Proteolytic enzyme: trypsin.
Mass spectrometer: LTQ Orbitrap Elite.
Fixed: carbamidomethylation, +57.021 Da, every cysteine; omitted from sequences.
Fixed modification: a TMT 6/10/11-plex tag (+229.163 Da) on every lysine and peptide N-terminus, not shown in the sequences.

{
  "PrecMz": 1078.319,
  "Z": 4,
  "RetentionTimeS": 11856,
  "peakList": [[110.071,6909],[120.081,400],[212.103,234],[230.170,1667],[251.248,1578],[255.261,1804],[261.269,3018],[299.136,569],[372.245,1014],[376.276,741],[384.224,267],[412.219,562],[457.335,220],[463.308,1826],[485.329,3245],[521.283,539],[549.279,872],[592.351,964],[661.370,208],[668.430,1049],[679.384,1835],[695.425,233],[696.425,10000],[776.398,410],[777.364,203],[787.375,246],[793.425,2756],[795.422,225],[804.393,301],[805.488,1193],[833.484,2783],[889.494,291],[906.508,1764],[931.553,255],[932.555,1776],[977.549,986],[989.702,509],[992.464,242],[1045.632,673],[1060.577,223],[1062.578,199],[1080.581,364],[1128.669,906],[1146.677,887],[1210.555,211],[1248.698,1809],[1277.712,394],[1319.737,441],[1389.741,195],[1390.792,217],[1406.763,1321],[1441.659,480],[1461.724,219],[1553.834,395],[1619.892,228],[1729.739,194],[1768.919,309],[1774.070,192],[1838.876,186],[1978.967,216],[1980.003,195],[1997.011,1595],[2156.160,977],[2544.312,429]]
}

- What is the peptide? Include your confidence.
  AALPNHVITMLNNFPSNLHPMSQFSAGITALNSESK (0.99)

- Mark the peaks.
  696.425 = b5, 110.071 = imm H, 485.329 = b3, 833.484 = b6, 793.425 = y5, 679.384 = y4, 463.308 = y2, 1248.698 = y10, 932.555 = b7, 906.508 = y6, 230.170 = whole tag, 1997.011 = y17, 1406.763 = y12, 805.488 = a6, 668.430 = a5, 372.245 = b2, 977.549 = y7, 592.351 = y3, 1128.669 = b9-H2O, 1146.677 = b9, 549.279 = internal PSNLH, 376.276 = y1, 1045.632 = b8, 299.136 = internal PSN, 412.219 = internal PSNL, 1319.737 = y11, 776.398 = y5-NH3, 120.081 = imm F, 1553.834 = y13, 1277.712 = b10, 1080.581 = b18-NH3²⁺, 1768.919 = y15, 889.494 = y6-NH3, 212.103 = internal PN, 1060.577 = y8-H2O, 457.335 = a3, 1390.792 = b11, 661.370 = y4-H2O, 1389.741 = y12-NH3, 1980.003 = y17-NH3